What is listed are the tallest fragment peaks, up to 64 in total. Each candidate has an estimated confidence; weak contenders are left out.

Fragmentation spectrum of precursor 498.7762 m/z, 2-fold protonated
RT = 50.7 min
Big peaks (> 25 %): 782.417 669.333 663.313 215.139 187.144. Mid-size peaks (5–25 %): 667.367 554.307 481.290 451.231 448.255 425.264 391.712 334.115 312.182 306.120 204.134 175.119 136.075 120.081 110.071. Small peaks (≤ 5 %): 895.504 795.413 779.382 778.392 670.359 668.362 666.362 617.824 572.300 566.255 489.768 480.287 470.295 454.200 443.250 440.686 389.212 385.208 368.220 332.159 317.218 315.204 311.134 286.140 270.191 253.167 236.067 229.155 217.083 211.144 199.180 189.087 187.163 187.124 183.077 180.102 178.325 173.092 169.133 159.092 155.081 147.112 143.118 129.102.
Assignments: 110.071 = immonium H | 175.119 = y1 | 187.144 = a2 | 215.139 = b2 | 312.182 = y2 | 391.712 = y6^2 | 425.264 = y3 | 443.250 = b4 | 448.255 = y7^2 | 489.768 = precursor-H2O^2 | 554.307 = y4 | 572.300 = b5 | 667.367 = b6-H2O | 669.333 = y5 | 782.417 = y6 | 895.504 = y7
Ranked matches: {"TLLDELHR": "99%"}
Chemical formula: C43H73N13O14
Mass error: -2.2 ppm
Intensity explained: 66%
Bonds covered: 7 of 7
Order not fixed by the main ion series: none

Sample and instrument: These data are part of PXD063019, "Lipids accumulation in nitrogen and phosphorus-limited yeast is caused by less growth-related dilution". Species in the dataset: Yarrowia lipolytica and Rhodotorula toruloides. Sample details: strain: IFO0880; material: cells; method: label-free data-dependent acquisition, Orbitrap Fusion Lumos. The peptides result from digestion with trypsin. The peptide ions were fragmented by HCD.